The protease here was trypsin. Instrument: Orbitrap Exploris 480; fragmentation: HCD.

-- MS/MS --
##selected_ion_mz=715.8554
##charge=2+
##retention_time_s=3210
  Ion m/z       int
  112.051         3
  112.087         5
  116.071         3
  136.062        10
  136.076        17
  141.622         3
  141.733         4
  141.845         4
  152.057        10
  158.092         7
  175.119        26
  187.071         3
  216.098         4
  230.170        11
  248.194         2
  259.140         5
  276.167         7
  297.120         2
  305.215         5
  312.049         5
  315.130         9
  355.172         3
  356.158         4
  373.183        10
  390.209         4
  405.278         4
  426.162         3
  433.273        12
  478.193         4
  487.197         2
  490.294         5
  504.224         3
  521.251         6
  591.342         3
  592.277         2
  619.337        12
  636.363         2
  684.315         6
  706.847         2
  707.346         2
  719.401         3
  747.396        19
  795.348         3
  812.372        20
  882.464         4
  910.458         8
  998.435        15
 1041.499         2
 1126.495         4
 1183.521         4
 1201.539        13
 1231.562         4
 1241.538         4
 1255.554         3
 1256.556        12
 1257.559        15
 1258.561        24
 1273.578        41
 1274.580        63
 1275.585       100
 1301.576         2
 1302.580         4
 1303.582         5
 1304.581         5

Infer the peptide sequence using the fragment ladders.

Precursor m/z = 715.8554, charge = 2+, neutral mass = 1429.696 Da.

For the y series, read from the C-terminus and start from water plus a proton (19.018):
y1 175.119: +156.101 = R
y2 276.167: +101.048 = T
y3 390.209: +114.042 = N
y4 521.251: +131.042 = M
y5 684.315: +163.064 = Y
y6 812.372: +128.057 = Q
y 998.435: +186.063 = a gap that fits W, or A + D, or E + G (order open)
From: last y ion; to: whole peptide (MH+); difference: 432.27 = Q with the terminal +304.21

b series, N-terminal residue first, counted from a proton (1.007):
b1 433.273: +432.266 = Q with the terminal +304.21
b2 490.294: +57.021 = G
b3 619.337: +129.043 = E
b4 747.396: +128.059 = Q
b5 910.458: +163.062 = Y
b6 1041.499: +131.041 = M
Last b ion to whole peptide (MH+, less water): 371.19 = an unread stretch

Match: [TMTpro]-QGEQYMNTR, calculated mass 1429.694 Da.

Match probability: 99%
Marked peaks:
175.119  y1
812.372  y6
747.396  b4
136.076  Y immonium
998.435  y8
619.337  b3
433.273  b1
373.183  y3-NH3
315.130  internal GEQ
910.458  b5
276.167  y2
158.092  y1-NH3
684.315  y5
521.251  y4
112.087  R-NH3 immonium
490.294  b2
305.215  tag ion
259.140  y2-NH3
405.278  a1
390.209  y3
478.193  internal GEQY
882.464  a5
719.401  a4
795.348  y6-NH3
504.224  y4-NH3
591.342  a3
1041.499  b6
707.346  prec-NH3^2
706.847  prec-H2O^2
297.120  internal GEQ-H2O